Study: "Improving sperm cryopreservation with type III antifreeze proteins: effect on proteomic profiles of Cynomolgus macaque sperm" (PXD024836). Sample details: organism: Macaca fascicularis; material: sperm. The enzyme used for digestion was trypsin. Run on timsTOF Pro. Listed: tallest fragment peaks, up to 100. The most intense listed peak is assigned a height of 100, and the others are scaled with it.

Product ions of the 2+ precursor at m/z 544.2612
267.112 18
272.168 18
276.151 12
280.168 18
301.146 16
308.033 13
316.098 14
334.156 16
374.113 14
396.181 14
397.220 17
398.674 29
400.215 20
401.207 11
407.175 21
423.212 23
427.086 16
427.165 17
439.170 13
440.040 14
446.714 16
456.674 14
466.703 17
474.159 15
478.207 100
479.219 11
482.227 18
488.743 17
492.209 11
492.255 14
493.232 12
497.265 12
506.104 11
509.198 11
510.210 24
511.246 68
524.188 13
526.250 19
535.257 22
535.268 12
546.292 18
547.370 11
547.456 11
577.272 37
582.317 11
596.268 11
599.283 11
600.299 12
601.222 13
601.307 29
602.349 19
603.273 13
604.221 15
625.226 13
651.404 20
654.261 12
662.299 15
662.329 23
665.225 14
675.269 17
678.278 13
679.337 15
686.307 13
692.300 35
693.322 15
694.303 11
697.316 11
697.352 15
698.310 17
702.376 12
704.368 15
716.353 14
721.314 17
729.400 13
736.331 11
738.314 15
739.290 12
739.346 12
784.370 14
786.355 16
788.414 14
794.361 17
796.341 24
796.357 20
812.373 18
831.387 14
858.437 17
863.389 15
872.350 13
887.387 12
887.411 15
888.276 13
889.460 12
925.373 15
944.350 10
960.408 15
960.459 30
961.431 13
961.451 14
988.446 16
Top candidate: (-18.01)-EVGKDVSDEK
Reliability: fairly high
Modifications: cyclisation to pyroglutamate on the N-terminus | Calculated monoisotopic mass: 1086.5193 Da | Bonds covered: 6 of 9 | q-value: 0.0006 | Precursor neutral mass: 1086.508 Da
Interpreted peaks: 276.151: y2; 478.207: y4; 577.272: y5; 692.300: y6; 488.743: y9++; 511.246: b5; 697.352: b7; 812.373: b8; 675.269: y6-NH3; 493.232: b5-H2O; 679.337: b7-H2O; 794.361: b8-H2O; 784.370: a8; 535.257: prec-H2O++; 301.146: internal GKD; 400.215: internal VGKD